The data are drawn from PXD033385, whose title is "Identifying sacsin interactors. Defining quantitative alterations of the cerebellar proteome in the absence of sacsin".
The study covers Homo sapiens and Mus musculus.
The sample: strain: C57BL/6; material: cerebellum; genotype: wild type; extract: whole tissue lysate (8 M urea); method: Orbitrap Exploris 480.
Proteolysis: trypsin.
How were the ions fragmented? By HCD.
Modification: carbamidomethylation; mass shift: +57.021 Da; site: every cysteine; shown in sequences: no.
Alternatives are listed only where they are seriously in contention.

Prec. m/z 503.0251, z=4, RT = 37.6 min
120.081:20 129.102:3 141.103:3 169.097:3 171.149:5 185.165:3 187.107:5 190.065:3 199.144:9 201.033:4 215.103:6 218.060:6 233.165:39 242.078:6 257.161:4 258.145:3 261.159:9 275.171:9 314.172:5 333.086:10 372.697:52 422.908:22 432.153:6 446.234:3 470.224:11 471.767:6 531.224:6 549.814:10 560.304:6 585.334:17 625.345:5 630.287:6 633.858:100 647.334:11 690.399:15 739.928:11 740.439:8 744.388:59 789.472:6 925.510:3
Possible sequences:
- GCDVVVIPAGVPRKPGMTR (0.99)
Modified residues: only the fixed ones | Formula: C86H149N27O24S2 | Monoisotopic mass: 2008.0710 Da | Matched intensity: 51% | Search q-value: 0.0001 | Residues the ladder does not order: G1-C2, G10-V11, P12-R19
Peak assignments:
141.10  internal-PA-CO
169.10  internal-PA
171.15  internal-VV-CO
187.11  internal-DV-CO
190.07  a2+
199.14  internal-VV
215.10  internal-DV
218.06  b2+
314.17  internal-DVV
333.09  b3+
422.91  y12+++
432.15  b4+
471.77  y8++
531.22  b5+
549.81  y10++
585.33  y11++
625.35  y12-NH3++
630.29  b6+
633.86  y12++
690.40  y13++
739.93  y14++
789.47  y15++
925.51  y8-NH3+